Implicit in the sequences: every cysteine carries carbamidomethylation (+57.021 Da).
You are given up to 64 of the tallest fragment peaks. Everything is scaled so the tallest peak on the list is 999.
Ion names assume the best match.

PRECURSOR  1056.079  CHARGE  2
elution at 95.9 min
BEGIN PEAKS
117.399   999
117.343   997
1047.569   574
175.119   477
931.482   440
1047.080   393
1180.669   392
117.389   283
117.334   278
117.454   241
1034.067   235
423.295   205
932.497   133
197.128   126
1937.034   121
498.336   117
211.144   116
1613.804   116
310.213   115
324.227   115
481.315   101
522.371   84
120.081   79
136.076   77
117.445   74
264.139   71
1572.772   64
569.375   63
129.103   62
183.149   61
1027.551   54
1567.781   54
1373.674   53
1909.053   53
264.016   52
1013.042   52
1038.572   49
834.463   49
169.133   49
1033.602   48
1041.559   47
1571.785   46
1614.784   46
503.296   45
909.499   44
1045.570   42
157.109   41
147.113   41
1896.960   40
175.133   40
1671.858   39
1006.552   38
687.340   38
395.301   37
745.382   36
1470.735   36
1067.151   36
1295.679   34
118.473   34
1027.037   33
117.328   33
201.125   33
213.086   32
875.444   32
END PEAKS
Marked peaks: no assignments
Leading candidate: unassigned
Observed mass: 2110.143 Da

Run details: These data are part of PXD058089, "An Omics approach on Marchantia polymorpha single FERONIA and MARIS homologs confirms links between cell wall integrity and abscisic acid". Sample organism: Marchantia polymorpha. The enzyme used for digestion was trypsin. Acquisition: HCD on Q Exactive Plus.